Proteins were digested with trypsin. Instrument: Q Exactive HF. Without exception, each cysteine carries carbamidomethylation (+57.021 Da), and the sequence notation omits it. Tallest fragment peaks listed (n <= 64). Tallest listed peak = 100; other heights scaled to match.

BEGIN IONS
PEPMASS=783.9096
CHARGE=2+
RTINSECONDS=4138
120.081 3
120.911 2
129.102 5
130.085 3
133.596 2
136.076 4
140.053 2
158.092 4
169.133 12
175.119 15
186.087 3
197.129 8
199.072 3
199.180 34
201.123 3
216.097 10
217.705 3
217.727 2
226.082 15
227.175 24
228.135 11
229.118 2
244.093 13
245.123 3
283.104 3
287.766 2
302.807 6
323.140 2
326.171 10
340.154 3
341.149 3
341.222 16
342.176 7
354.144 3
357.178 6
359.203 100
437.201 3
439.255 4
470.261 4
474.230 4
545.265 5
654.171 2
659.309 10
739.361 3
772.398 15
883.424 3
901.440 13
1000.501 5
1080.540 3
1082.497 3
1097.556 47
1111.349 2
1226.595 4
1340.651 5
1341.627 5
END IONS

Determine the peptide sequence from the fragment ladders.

The precursor appears at m/z 783.9096 with charge 2+; its neutral mass is 1565.805 Da.

y ions: C-terminus first, starting mass water plus a proton (19.018):
y1 175.119: +156.101 = R
y3 359.203: +184.084 = a gap that fits P + S (order open)
y4 474.230: +115.027 = D
y5 545.265: +71.035 = A
y6 659.309: +114.044 = N
y7 772.398: +113.089 = L/I
y8 901.440: +129.042 = E
y9 1000.501: +99.061 = V
y10 1097.556: +97.055 = P
y11 1226.595: +129.039 = E
y12 1340.651: +114.056 = N
Going from the last y ion to the whole peptide (MH+): 226.16 = maybe L/I + L/I

From a start of one proton (1.007), the b ions read from the N-terminal end:
b2 227.175: +226.168 = maybe L/I + L/I
b3 341.222: +114.047 = N
b4 470.261: +129.039 = E

From these steps alone: <226.168>NEPVELNAD<184.084>R. Any L could be I.

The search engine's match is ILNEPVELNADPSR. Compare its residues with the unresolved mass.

226.168: IL, 226.168 by calculation
184.084: PS, 184.085 by calculation
Its calculated mass is 1565.805 Da, and the precursor gives 1565.805.

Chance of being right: 0.99
Peak assignments: 175.119 is y1 | 359.203 is y3 | 474.230 is y4 | 545.265 is y5 | 659.309 is y6 | 772.398 is y7 | 901.440 is y8 | 1000.501 is y9 | 1097.556 is y10 | 1226.595 is y11 | 1340.651 is y12 | 227.175 is b2 | 341.222 is b3 | 470.261 is b4 | 158.092 is y1-NH3 | 245.123 is y2-NH3 | 342.176 is y3-NH3 | 883.424 is y8-H2O | 1080.540 is y10-NH3 | 199.180 is a2 | 169.133 is int PV-CO | 186.087 is int NA | 197.129 is int PV | 201.123 is int VE-CO | 216.097 is int NE-CO | 226.082 is int NE-H2O | 228.135 is int LN | 229.118 is int VE | 244.093 is int NE | 326.171 is int EPV | 357.178 is int LNE | 439.255 is int PVEL